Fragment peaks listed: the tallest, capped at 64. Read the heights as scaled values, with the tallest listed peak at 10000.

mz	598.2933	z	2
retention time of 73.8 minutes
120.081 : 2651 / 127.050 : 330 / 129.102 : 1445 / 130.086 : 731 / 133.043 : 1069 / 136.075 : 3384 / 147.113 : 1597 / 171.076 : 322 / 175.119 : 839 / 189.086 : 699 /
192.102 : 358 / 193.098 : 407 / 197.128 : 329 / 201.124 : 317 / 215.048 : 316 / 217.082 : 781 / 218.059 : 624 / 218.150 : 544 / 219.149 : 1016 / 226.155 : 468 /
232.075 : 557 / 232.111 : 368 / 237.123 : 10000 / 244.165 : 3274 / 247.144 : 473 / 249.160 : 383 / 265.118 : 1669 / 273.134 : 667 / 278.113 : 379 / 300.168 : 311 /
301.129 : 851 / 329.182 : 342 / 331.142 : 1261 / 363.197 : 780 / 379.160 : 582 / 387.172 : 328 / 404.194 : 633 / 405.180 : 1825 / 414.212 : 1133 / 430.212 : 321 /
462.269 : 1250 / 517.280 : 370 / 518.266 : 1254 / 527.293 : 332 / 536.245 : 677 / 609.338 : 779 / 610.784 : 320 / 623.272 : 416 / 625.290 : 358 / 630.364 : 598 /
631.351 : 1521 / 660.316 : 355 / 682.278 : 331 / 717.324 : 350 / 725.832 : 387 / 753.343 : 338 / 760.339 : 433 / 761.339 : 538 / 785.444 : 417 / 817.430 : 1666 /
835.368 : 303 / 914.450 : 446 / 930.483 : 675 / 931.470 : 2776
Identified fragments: no assignments
Putative IDs: unidentified

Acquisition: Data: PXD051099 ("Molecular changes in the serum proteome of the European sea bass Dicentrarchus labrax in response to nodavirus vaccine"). Sample: Dicentrarchus labrax. Conditions of this sample: material: blood serum. The enzyme used for digestion was trypsin. MS instrument: Orbitrap Exploris 480.